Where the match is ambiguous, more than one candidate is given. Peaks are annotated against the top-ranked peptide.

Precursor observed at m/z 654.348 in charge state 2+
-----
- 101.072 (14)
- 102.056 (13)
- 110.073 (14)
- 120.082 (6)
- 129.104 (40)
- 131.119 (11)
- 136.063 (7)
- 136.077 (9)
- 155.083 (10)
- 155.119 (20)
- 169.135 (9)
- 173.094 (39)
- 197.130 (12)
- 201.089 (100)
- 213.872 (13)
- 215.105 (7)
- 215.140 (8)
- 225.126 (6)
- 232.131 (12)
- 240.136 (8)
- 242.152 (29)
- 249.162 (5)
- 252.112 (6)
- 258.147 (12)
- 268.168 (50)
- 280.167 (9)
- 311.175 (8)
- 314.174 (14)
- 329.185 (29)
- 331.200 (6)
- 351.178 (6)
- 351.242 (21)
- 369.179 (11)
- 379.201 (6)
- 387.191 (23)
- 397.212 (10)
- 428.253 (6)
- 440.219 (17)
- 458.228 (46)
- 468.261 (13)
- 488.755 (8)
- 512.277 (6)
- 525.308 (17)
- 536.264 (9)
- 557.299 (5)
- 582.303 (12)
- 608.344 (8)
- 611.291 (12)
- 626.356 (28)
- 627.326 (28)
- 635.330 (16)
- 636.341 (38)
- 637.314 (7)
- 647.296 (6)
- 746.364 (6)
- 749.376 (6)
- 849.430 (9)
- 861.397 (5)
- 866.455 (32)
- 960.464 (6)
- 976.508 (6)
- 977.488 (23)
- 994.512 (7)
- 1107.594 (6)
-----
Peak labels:
232.131: y2
331.200: y3
468.261: y4
582.303: y5
866.455: y8
994.512: y9
1107.594: y10
201.089: b2
314.174: b3
977.488: b9
215.105: y2-NH3
849.430: y8-NH3
960.464: b9-NH3
173.094: a2
351.178: int NHV
101.072: immonium Q
102.056: immonium E
110.073: immonium H
Peptide candidates:
  AEIQGNINHVNV (near certain)
Mods: none
Monoisotopic mass: 1306.6630 Da
Explained intensity: 33%
Backbone bonds with an ion: 7 of 11
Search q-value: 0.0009
Observed mass: 1306.681 Da
Order not fixed by the main ion series: A1-E2, G5-I7, N11-V12

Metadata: Species sampled: Homo sapiens. Conditions of this sample: strain: HAP1; material: cultured cells; extract: HLA class I immunopeptides (W6/32 immunoprecipitation). Was there a digestion step? No, the peptides were measured without protease treatment. The measurements used Q Exactive HF as the mass spectrometer and HCD for fragmentation.